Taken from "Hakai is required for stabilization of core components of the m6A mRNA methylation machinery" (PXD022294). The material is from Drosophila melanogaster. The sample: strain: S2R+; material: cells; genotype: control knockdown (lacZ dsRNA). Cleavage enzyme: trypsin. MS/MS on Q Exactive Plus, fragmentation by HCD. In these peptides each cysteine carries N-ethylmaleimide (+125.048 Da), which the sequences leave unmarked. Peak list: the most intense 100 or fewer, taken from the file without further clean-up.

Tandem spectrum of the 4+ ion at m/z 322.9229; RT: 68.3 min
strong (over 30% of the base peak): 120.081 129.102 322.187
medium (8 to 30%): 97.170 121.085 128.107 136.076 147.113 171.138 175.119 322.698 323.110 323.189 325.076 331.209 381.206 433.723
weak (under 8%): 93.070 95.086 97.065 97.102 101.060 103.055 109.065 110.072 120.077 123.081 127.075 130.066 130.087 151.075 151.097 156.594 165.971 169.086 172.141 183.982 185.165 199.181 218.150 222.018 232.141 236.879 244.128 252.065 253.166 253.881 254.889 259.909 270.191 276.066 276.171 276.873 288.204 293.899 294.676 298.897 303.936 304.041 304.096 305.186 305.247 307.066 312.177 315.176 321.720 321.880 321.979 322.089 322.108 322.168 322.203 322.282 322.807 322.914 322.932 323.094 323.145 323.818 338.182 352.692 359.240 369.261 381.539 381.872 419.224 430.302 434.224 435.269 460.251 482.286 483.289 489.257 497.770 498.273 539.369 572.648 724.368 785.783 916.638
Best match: FFKYDKEVGR
P(correct): 99%
Next best: none
PTMs: none
Elemental formula: C61H89N15O16
Explained intensity: 29%
Backbone bonds with an ion: 8 of 9
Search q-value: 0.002
From protein: Serine/threonine-protein kinase Wnk (Wnk, M9PGC5)
Location: 470-479
Organism: Drosophila melanogaster
Residues whose order the peaks leave open: Y4-D5
Peak labels: immonium F 120.08, immonium F iso1 121.09, immonium Y 136.08, y1 175.12, y2 232.14, y5^2+ 294.68, y3 331.21, y9^3+ 381.21, y9^3+ iso1 381.54, y9^3+ iso2 381.87, y7^2+ 433.72, y7^2+ iso1 434.22, y4 460.25, y8-NH3^2+ 489.26, y8^2+ 497.77, y8^2+ iso1 498.27